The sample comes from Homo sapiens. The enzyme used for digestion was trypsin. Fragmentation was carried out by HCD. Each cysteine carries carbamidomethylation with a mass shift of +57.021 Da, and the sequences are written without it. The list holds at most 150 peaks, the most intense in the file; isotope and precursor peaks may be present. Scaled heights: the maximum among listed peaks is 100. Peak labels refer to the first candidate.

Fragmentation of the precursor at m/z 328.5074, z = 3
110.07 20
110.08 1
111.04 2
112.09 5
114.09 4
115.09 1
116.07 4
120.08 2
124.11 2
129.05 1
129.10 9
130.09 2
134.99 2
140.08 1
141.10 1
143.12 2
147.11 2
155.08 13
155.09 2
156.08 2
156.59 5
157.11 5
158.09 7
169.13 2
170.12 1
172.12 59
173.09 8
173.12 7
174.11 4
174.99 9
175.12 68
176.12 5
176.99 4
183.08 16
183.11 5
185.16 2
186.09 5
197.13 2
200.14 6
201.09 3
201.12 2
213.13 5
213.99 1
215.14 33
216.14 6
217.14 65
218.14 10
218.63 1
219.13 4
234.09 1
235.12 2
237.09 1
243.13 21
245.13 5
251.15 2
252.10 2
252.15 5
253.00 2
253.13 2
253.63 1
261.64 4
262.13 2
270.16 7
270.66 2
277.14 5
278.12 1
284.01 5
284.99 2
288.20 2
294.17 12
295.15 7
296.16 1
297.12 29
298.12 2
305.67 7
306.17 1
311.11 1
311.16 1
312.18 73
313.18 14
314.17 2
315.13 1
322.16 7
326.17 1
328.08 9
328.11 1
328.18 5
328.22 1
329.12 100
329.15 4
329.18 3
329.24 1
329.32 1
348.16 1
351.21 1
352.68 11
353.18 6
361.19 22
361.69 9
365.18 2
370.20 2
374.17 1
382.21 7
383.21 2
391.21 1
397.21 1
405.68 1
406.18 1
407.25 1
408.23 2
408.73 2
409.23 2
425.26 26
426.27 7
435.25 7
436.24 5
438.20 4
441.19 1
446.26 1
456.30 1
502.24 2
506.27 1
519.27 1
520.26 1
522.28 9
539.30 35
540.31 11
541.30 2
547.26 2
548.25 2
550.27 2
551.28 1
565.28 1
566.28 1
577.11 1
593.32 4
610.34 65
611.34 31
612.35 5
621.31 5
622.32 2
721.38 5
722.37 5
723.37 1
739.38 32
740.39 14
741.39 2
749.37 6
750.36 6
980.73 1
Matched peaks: 175.12 = y1 +R; 312.18 = y2 +H; 156.59 = y2++; 425.26 = y3 +I; 213.13 = y3++; 539.30 = y4 +N; 270.16 = y4++; 610.34 = y5 +A; 305.67 = y5++; 739.38 = y6 +E; 370.20 = y6++; 245.13 = b2 +MI; 374.17 = b3 +E; 157.11 = y1-H2O; 158.09 = y1-NH3; 294.17 = y2-H2O; 295.15 = y2-NH3; 407.25 = y3-H2O; 408.23 = y3-NH3; 522.28 = y4-NH3; 261.64 = y4-NH3++; 593.32 = y5-NH3; 721.38 = y6-H2O; 361.19 = y6-H2O++; 217.14 = a2; 173.09 = internal-EA-CO; 183.08 = internal-EA-H2O; 186.09 = internal-AN; 201.09 = internal-EA; 215.14 = internal-IE-CO; 243.13 = internal-IE; 251.15 = internal-IH; 297.12 = internal-EAN-H2O; 315.13 = internal-EAN; 110.07 = Imm-H; 112.09 = Imm-R-NH3; 176.12 = y1 M+1; 216.14 = internal-IE-CO M+1; 270.66 = y4++ M+1; 296.16 = y2-NH3 M+1; 298.12 = internal-EAN-H2O M+1; 306.17 = y5++ M+1; 313.18 = y2 M+1; 361.69 = y6-H2O++ M+1; 426.27 = y3 M+1; 540.31 = y4 M+1; 611.34 = y5 M+1; 612.35 = y5 M+2; 740.39 = y6 M+1; 741.39 = y6 M+2
Assignment: MIEANIHR (99%)
Modified residues: none
Theoretical neutral mass: 982.5018 Da
Precursor mass error: -1.5 ppm
Matched intensity: 62%
Bond coverage: 6 of 7
Measured neutral mass: 982.500 Da
Stretches of unproven order: M1-I2